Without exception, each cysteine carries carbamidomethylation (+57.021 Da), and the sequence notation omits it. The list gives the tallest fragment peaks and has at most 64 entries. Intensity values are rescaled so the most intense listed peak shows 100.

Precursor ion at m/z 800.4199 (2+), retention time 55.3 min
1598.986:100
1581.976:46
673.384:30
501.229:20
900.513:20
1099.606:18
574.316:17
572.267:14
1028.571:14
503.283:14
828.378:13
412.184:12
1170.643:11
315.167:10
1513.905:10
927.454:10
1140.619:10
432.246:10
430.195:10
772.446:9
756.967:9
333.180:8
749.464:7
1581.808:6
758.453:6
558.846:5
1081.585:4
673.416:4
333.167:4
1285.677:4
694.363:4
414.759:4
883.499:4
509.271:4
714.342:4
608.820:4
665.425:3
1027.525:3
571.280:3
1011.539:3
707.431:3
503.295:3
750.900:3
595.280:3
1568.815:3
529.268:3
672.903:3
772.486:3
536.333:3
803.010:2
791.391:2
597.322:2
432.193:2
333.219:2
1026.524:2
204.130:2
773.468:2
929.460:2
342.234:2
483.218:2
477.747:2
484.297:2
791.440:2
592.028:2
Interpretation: (carb)-GLTDAAQQVVAAVEGK
Chance of being right: 90%
Modifications: carbamylation on the N-terminus | Formula: C67H114N20O25 | Intensity explained: 47% | Bond coverage: 11 of 15 | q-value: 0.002 | From protein: Succinate--CoA ligase [ADP-forming] subunit beta (sucC, P0A838) | Order not fixed by the main ion series: G1-T3, E14-K16
Identified fragments:
| m/z | ion |
|---|---|
| 315.167 | b3 |
| 333.180 | y3 |
| 412.184 | b4-H2O |
| 430.195 | b4 |
| 432.246 | y4 |
| 483.218 | b5-H2O |
| 501.229 | b5 |
| 503.283 | y5 |
| 572.267 | b6 |
| 574.316 | y6 |
| 673.384 | y7 |
| 772.446 | y8 |
| 828.378 | b8 |
| 883.499 | y9-NH3 |
| 900.513 | y9 |
| 927.454 | b9 |
| 1011.539 | y10-NH3 |
| 1026.524 | b10 |
| 1028.571 | y10 |
| 1081.585 | y11-H2O |
| 1099.606 | y11 |
| 1170.643 | y12 |
| 1285.677 | y13 |

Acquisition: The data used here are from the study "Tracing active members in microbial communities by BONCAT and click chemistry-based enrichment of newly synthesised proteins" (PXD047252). Species listed for the study: Saccharomyces cerevisiae and Escherichia coli str. K-12 substr. W3110. Sample details: extract: newly synthesised protein eluate (amino acid-blocked streptavidin beads). Digest: trypsin. The mass spectrometer used for acquisition was Bruker Daltonics timsTOF series.